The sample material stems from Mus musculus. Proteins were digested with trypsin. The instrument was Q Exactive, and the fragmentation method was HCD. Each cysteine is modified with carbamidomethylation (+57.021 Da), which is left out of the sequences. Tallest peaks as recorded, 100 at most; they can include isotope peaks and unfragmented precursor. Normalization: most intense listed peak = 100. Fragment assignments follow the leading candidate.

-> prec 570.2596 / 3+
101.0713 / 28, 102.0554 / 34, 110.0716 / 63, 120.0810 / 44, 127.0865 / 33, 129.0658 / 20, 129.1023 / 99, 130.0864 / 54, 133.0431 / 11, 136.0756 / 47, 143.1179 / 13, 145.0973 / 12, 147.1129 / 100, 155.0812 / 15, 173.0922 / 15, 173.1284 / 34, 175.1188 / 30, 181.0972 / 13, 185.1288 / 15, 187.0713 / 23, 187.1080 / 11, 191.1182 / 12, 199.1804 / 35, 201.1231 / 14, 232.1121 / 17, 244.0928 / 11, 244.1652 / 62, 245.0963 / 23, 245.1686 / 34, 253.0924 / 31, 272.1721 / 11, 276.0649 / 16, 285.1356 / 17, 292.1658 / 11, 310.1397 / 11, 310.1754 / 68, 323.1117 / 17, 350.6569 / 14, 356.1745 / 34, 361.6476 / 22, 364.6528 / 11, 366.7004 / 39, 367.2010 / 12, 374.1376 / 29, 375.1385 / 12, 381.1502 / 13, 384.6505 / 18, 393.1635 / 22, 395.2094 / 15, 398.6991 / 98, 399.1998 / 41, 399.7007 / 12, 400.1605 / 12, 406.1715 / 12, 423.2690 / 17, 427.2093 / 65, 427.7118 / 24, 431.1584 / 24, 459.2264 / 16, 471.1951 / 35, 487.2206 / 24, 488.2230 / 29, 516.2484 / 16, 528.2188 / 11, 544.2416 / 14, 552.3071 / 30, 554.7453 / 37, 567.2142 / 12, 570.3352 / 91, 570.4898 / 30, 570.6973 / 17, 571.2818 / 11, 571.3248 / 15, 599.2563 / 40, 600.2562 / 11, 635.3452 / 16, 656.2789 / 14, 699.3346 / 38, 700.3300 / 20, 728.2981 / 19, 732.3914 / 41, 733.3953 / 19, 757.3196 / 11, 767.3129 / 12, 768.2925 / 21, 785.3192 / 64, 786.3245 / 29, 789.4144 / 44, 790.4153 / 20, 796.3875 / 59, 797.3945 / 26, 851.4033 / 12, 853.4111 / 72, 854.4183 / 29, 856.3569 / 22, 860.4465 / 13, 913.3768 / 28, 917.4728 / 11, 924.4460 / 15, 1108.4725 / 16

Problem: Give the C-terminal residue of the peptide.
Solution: K, that is, lysine.

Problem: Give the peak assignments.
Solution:
  147.1129 y1
  310.1754 y2
  552.3071 y4
  699.3346 y5
  796.3875 y6
  398.6991 y6++
  853.4111 y7
  427.2093 y7++
  924.4460 y8
  356.1745 b3
  471.1951 b4
  599.2563 b5
  728.2981 b6
  364.6528 b6++
  785.3192 b7
  393.1635 b7++
  856.3569 b8
  913.3768 b9
  129.1023 y1-H2O
  130.0864 y1-NH3
  292.1658 y2-H2O
  732.3914 y6-CH4SO
  366.7004 y6-CH4SO++
  789.4144 y7-CH4SO
  395.2094 y7-CH4SO++
  860.4465 y8-CH4SO
  917.4728 y9-CH4SO
  767.3129 b7-H2O
  768.2925 b7-NH3
  384.6505 b7-NH3++
  191.1182 a2
  757.3196 a7
  127.0865 int GP-CO
  129.0658 int GA
  155.0812 int GP
  187.0713 int EG
  244.0928 int DQ
  245.0963 int PM[+15.9949]
  253.0924 int HD
  285.1356 int FH
  374.1376 int PM[+15.9949]E
  381.1502 int HDQ
  400.1605 int FHD
  431.1584 int GPM[+15.9949]E
  487.2206 int PM[+15.9949]EI
  528.2188 int FHDQ
  101.0713 Imm-Q
  102.0554 Imm-E
  110.0716 Imm-H
  120.0810 Imm-F
  136.0756 Imm-Y
  367.2010 y6-CH4SO++ iso1
  375.1385 int PM[+15.9949]E iso1
  399.1998 y6++ iso1
  399.7007 y6++ iso2
  427.7118 y7++ iso1
  600.2562 b5 iso1
  733.3953 y6-CH4SO iso1
  786.3245 b7 iso1
  790.4153 y7-CH4SO iso1
  797.3945 y6 iso1
  854.4183 y7 iso1

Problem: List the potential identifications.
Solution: AFHDQEGAGPM[+15.9949]EIYK, 0.99

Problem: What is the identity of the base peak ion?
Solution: m/z 147.1129 is y1: the last residue (K), charge 1+.

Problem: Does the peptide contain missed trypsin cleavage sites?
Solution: Count: 0.